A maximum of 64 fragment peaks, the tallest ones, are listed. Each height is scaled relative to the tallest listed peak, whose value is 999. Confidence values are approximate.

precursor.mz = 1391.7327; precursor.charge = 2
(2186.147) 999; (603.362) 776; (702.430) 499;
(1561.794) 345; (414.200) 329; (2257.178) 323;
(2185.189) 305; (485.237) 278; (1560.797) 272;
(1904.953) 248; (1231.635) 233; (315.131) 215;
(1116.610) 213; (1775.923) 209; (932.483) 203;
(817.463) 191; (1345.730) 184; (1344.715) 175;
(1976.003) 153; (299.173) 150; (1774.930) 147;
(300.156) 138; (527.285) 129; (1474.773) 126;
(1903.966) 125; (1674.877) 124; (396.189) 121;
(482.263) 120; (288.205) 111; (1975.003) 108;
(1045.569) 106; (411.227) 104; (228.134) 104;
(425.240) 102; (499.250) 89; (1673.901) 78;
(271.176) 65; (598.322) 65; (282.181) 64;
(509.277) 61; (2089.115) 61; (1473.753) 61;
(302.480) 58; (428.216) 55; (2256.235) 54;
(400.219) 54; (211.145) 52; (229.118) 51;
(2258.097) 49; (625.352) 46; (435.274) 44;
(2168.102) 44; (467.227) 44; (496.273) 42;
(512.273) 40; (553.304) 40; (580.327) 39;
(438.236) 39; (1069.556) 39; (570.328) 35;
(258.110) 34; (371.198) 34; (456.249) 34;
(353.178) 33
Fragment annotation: 288.205 y(2) | 435.274 y(3) | 603.362 y(5) | 702.430 y(6) | 817.463 y(7) | 932.483 y(8) | 1045.569 y(9) | 1116.610 y(10) | 1231.635 y(11) | 1344.715 y(12) | 1473.753 y(13) | 1560.797 y(14) | 1673.901 y(15) | 1774.930 y(16) | 1903.966 y(17) | 1975.003 y(18) | 229.118 b(2) | 300.156 b(3) | 371.198 b(4) | 428.216 b(5) | 527.285 b(6) | 598.322 b(7) | 271.176 y(2)-NH3 | 2168.102 y(20)-NH3 | 353.178 b(4)-H2O | 509.277 b(6)-H2O | 400.219 a(5) | 570.328 a(7) | 211.145 internal PL | 228.134 internal AGV | 258.110 internal DAA | 282.181 internal APL | 299.173 internal AAGV | 315.131 internal DAAG | 411.227 internal PLAE | 512.273 internal PLAET | 1345.730 y(12) iso1 | 1561.794 y(14) iso1 | 1775.923 y(16) iso1 | 1976.003 y(18) iso1
Shortlist: {"IDAAGVAPLAETLSEIDAIDDVPAFLR": "99%"}
Modified residues: none; Calculated monoisotopic mass: 2781.4436 Da; Intensity explained: 61%; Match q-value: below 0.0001; Precursor neutral mass: 2781.451 Da

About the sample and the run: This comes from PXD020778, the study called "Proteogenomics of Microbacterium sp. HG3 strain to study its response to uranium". Sample source (organism): Microbacterium sp. Sample conditions: strain: HG3. The protease used was trypsin. Which instrument? Q Exactive HF.